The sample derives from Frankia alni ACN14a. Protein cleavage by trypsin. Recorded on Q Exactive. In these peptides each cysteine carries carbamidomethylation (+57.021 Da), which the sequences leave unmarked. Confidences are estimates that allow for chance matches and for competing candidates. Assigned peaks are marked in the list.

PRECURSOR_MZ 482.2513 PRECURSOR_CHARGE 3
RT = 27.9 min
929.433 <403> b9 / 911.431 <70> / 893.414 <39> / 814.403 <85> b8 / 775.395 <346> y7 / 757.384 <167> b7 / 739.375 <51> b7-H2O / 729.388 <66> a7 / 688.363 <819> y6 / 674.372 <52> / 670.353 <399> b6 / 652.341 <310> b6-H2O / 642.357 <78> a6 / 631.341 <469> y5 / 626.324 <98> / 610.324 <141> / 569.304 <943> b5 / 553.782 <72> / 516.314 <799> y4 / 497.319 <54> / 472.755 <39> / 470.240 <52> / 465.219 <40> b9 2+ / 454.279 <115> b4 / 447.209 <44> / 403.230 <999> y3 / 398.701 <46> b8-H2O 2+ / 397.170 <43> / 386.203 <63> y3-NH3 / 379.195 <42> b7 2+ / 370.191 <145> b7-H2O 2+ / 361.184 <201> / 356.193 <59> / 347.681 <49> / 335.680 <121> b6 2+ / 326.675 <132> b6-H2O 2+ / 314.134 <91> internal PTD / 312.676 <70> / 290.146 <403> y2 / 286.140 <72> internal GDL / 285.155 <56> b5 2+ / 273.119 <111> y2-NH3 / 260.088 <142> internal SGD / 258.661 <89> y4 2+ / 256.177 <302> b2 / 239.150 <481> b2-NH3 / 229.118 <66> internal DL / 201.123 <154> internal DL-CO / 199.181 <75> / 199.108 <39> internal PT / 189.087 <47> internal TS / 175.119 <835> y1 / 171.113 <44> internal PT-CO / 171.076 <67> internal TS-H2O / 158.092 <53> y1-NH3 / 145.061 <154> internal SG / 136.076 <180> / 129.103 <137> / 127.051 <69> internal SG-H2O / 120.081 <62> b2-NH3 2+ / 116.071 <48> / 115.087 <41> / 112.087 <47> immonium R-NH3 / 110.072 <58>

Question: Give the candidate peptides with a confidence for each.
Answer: VRPTDTSGDLLDR
ID confidence: 0.99

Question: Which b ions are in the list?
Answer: b2, b4, b5, b6, b7, b8 and b9.